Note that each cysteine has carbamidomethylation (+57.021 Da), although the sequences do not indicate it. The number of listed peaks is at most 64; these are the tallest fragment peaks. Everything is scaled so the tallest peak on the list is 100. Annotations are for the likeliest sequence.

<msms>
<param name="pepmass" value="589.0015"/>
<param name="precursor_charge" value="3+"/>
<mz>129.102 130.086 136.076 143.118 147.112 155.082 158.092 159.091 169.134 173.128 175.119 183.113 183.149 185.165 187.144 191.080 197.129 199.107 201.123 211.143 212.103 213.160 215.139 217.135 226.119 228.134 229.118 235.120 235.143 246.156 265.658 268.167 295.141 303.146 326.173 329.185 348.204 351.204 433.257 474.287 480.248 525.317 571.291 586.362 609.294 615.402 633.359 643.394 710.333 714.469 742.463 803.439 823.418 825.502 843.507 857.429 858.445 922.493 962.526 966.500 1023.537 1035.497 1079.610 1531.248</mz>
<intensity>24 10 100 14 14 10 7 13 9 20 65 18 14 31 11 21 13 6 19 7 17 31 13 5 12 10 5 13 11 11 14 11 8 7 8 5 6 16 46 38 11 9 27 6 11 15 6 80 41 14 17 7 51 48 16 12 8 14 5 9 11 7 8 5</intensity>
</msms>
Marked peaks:
mz,ion
147.112,y1
351.204,y3
480.248,y4
609.294,y5
710.333,y6
823.418,y7
922.493,y8
1023.537,y9
433.257,b3
217.135,b3(2+)
265.658,b4(2+)
643.394,b5
742.463,b6
843.507,b7
129.102,y1-H2O
130.086,y1-NH3
825.502,b7-H2O
615.402,a5
714.469,a6
173.128,internal-VT-CO
183.113,internal-VT-H2O
183.149,internal-PI-CO
185.165,internal-IV-CO
187.144,internal-IT-CO
197.129,internal-IT-H2O
201.123,internal-VT
211.143,internal-PI
213.160,internal-IV
215.139,internal-IT
136.076,imm. Y
Ranking: {"RIYPIVTVITEEGFK": "very strong, 99%"}
Elemental formula: C83H133N19O23
Matched intensity: 64%
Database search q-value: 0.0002
Species: Streptomyces rimosus
Measured neutral mass: 1763.983 Da
Residues the ladder does not order: R1-Y3, G13-F14

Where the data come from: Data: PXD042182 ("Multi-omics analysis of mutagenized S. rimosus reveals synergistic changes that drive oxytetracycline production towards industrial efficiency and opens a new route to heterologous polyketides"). The sample under study is from Streptomyces rimosus subsp. rimosus. Digestion was done with trypsin. MS instrument: Q Exactive HF. The peak lists were processed by MaxQuant, which moves fragments of known charge to their 1+ m/z.